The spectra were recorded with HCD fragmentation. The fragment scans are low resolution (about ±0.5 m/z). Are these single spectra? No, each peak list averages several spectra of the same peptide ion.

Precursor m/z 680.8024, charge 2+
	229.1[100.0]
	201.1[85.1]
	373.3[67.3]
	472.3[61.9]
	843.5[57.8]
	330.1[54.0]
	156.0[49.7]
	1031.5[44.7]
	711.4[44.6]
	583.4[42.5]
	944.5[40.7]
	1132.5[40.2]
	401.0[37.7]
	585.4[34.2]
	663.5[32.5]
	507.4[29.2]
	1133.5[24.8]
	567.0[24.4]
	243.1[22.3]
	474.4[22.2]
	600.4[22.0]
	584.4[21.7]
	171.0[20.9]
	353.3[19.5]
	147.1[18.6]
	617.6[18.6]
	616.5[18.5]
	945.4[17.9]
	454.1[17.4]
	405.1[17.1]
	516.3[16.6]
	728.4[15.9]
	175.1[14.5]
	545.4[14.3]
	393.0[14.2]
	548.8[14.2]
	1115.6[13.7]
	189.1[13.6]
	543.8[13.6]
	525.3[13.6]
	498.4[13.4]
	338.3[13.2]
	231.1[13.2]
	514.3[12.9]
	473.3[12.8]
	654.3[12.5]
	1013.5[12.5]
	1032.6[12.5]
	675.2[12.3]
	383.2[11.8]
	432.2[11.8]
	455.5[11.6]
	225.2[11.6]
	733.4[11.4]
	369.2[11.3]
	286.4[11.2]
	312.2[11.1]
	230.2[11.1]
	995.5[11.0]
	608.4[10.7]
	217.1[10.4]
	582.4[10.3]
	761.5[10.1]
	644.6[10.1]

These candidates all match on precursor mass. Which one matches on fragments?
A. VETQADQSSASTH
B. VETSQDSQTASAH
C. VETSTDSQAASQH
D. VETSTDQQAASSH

It's D: VETSTDQQAASSH.

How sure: confident
Fragment annotation: 229.1 [b2] | 201.1 [a2] | 472.3 [y5] | 843.5 [y8] | 330.1 [y3 or b3] | 156.0 [y1] | 1031.5 [y10] | 944.5 [y9] | 1132.5 [y11] | 401.0 [y4] | 1133.5 [y11 isotope] | 567.0 [y11^2+] | 243.1 [y2] | 600.4 [y6] | 945.4 [y9 isotope] | 516.3 [y10^2+] | 728.4 [y7] | 1115.6 [y11-NH3] | 473.3 [y5 isotope] | 1013.5 [b10-H2O or y10-H2O] | 1032.6 [y10 isotope] | 383.2 [y4-H2O] | 225.2 [y2-H2O] | 312.2 [b3-H2O or y3-H2O] | 582.4 [y6-H2O] | 761.5 [b7]